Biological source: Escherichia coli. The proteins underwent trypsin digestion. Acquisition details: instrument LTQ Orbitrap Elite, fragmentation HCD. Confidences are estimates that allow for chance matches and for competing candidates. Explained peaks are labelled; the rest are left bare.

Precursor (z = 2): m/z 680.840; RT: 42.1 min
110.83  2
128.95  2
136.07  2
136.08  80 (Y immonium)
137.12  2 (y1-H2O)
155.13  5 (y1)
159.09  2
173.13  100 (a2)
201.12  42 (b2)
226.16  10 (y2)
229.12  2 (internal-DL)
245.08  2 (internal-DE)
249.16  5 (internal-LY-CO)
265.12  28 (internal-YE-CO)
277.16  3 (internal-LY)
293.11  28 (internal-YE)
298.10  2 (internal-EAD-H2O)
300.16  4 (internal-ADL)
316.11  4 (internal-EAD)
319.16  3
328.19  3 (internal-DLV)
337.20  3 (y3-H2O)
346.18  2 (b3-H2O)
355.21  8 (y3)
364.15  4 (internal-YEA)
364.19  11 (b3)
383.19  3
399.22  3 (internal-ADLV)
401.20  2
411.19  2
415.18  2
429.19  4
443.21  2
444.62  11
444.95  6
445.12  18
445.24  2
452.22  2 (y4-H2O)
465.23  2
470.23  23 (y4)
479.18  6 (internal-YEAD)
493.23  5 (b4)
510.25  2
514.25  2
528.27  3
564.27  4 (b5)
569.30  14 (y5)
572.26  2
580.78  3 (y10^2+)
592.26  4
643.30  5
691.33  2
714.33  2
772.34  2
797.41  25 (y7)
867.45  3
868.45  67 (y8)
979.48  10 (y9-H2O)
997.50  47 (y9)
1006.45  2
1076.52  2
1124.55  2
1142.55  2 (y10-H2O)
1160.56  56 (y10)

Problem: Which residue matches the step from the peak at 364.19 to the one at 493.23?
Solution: The gap equals 129.04 and corresponds to glutamate (E), which has a residue mass of 129.04.

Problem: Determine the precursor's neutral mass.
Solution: 1359.665 Da, found by subtracting 1.00728 from the m/z and multiplying the difference by 2.

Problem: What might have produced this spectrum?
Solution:
  SLYEADLVDEAK[Label:13C(6)15N(2)] | 99%

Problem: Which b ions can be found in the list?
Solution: b2, b3, b4 and b5.

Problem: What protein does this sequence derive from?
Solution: Phosphoglycerate kinase (pgk, Q8XD03), residues 232 to 243.

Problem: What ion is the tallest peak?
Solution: The identity of the m/z 173.13 peak is a2: the first 2 residues (SL), charge 1+, minus CO.